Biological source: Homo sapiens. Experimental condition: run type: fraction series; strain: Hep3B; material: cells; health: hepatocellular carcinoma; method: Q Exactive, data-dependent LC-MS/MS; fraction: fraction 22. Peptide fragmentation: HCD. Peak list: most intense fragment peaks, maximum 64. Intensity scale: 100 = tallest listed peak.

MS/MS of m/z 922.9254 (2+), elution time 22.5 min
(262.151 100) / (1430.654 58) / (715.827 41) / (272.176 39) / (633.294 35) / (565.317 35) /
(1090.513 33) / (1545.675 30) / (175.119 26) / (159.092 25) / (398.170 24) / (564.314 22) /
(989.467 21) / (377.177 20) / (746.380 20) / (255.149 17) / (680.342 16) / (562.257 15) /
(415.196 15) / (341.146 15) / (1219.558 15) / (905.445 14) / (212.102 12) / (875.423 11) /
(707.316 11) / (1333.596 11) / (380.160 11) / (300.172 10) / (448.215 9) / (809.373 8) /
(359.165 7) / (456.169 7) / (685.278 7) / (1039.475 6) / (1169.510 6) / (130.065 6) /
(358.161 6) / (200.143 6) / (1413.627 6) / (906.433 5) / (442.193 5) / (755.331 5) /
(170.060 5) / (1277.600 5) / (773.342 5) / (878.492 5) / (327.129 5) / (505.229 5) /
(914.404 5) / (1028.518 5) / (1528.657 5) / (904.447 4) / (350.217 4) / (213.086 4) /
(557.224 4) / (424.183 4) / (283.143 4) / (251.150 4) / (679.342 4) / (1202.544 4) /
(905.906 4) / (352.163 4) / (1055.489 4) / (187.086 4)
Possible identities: {"WLDPNETNEIANAN[+0.9840]SR": "firm, 99%"}
Formula: C77H117N23O30
Explained intensity: 71%
Bond coverage: 14 of 15
Taxon: Homo sapiens
Neutral mass: 1843.836 Da
Order not fixed by the main ion series: W1-L2
Ion assignments: y1 (175.119), y2 (262.151), y3 (377.177), y4 (448.215), y5 (562.257), y6 (633.294), y7 (746.380), y8 (875.423), y9 (989.467), y10 (1090.513), y11 (1219.558), y12 (1333.596), y13 (1430.654), y13^2 (715.827), y14 (1545.675), y14^2 (773.342), b2 (300.172), b3 (415.196), b6 (755.331), y3-H2O (359.165), y13-NH3 (1413.627), y13-NH3^2 (707.316), y14-NH3 (1528.657), a2 (272.176), precursor-NH3^2 (914.404), int PN (212.102), int DP (213.086), int DPN (327.129), int PNE (341.146), int PNET (442.193), int DPNE (456.169), int PNETNE (685.278), imm W (159.092)